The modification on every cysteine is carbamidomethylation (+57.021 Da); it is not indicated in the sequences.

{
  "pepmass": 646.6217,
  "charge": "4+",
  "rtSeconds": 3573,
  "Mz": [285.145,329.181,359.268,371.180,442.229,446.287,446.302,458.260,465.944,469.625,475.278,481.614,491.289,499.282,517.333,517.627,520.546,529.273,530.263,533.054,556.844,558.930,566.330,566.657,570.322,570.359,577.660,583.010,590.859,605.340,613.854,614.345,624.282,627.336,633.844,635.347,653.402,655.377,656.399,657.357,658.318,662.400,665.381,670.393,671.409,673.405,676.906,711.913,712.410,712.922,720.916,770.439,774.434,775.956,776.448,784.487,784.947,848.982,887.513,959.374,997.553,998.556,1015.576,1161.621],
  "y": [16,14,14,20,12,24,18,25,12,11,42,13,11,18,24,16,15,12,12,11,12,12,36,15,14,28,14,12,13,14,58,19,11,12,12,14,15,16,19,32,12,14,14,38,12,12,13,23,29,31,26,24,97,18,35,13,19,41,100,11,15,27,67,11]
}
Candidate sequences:
1) SLKEQAIKITNLTQQLEQASIVK [0.99]
PTMs: none; Formula: C113H199N31O37; Monoisotopic mass: 2582.4643 Da; Error: -2.6 ppm; Bonds covered: 13 of 22; Source protein: Desmoplakin (DSP, P15924); Location: 1604-1626; Species: Homo sapiens; Measured neutral mass: 2582.458 Da
Assigned peaks: b5-NH3(2+) = 285.145, b6(2+) = 329.181, y3 = 359.268, internal EQAI = 442.229, y4 = 446.302, b4 = 458.260, y9-H2O(2+) = 499.282, y5 = 517.333, b10(2+) = 556.844, b15(3+) = 566.330, y16(3+) = 605.340, b11(2+) = 613.854, y11-NH3(2+) = 614.345, b6 = 657.357, b12(2+) = 670.393, b13-H2O(2+) = 711.913, b13-NH3(2+) = 712.410, b13(2+) = 720.916, b7 = 770.439, y7 = 774.434, b14-H2O(2+) = 775.956, b14-NH3(2+) = 776.448, b14(2+) = 784.947, b15(2+) = 848.982, y8 = 887.513, y9-H2O = 997.553, y9-NH3 = 998.556, y9 = 1015.576

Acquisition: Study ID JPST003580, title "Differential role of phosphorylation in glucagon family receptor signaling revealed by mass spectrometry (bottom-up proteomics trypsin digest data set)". organism=Homo sapiens. Conditions of this sample: strain: FreeStyle 293-F; material: cells; treatment: vehicle (DMSO); time: 10 min. Proteins were digested with trypsin.